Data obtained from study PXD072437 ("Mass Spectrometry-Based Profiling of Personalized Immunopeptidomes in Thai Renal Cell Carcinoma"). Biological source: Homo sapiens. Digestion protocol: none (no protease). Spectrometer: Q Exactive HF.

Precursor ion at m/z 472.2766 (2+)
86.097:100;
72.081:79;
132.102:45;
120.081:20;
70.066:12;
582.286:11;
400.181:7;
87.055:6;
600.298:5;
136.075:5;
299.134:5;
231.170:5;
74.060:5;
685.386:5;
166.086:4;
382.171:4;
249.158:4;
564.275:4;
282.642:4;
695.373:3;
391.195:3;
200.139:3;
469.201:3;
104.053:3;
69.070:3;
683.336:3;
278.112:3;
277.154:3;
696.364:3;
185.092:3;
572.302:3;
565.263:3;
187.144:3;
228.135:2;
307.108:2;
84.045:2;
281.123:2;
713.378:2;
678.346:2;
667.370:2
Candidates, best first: {"LNDGITVVL": 0.55, "LPSNTSLVI": 0.10}
Precursor neutral mass: 942.539 Da
Fragment matches (top candidate): 86.097 [imm L/I]; 72.081 [imm V]; 132.102 [y1]; 400.181 [b4]; 87.055 [imm N]; 231.170 [y2]; 74.060 [imm T]; 685.386 [a7]; 382.171 [b4-H2O]; 695.373 [b7-H2O]; 200.139 [a2]; 228.135 [b2]; 713.378 [b7]